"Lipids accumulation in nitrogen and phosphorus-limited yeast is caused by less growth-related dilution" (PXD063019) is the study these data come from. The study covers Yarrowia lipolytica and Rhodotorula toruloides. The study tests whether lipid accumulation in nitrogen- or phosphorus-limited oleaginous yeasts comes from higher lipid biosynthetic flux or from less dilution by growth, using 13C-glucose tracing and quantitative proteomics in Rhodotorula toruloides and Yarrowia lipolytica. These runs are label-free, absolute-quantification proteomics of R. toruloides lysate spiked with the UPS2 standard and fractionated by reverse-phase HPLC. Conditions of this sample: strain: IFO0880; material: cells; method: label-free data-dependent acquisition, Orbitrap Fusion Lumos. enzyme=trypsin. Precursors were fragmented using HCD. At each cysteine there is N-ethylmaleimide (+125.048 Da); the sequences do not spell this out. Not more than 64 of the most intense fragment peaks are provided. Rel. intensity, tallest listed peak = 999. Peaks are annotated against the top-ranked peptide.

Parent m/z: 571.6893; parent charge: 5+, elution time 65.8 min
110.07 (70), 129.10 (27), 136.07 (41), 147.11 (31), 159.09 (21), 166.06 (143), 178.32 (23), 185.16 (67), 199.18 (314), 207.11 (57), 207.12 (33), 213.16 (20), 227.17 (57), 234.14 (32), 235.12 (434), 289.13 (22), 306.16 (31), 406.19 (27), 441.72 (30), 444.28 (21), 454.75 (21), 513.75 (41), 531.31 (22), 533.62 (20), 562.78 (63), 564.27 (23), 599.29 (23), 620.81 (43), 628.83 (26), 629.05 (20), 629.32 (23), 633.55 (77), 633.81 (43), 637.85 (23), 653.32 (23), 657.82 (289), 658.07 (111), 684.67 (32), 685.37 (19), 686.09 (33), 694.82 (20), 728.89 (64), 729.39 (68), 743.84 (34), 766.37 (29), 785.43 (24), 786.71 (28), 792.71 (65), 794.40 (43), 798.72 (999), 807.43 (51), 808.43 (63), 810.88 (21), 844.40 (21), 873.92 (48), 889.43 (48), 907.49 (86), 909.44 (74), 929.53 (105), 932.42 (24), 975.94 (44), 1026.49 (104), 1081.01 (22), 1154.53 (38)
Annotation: 147.11 = y1 +K | 234.14 = y2 +S | 444.28 = y4 +PL | 531.31 = y5 +S | 889.43 = y8 +DNE | 1026.49 = y9 +H | 513.75 = y9²⁺ | 564.27 = y10²⁺ +T | 620.81 = y11²⁺ +I | 743.84 = y13²⁺ +MD | 873.92 = y15²⁺ +FL | 909.44 = y16²⁺ +A | 684.67 = y18³⁺ +PH | 766.37 = y21³⁺ +GST | 798.72 = y22³⁺ +P | 844.40 = y23³⁺ +H | 227.17 = b2 +LI | 129.10 = y1-H2O | 785.43 = b8-H2O | 199.18 = a2 | 207.12 = internal-PH-CO | 235.12 = internal-PH | 306.16 = internal-PHA | 110.07 = H immonium
Possible identities: {"LIPHPGSTPHAFLMDITHDNESPLSK": "near certain"}
Modified residues: none
Elemental formula: C127H196N34O39S
Calculated monoisotopic mass: 2853.4120 Da
Error: -0.6 ppm
Explained intensity: 56%
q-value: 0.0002
Observed mass: 2853.410 Da
Order taken from the database: G6-T8, P9-H10, F12-L13, M14-D15, D19-E21, P23-L24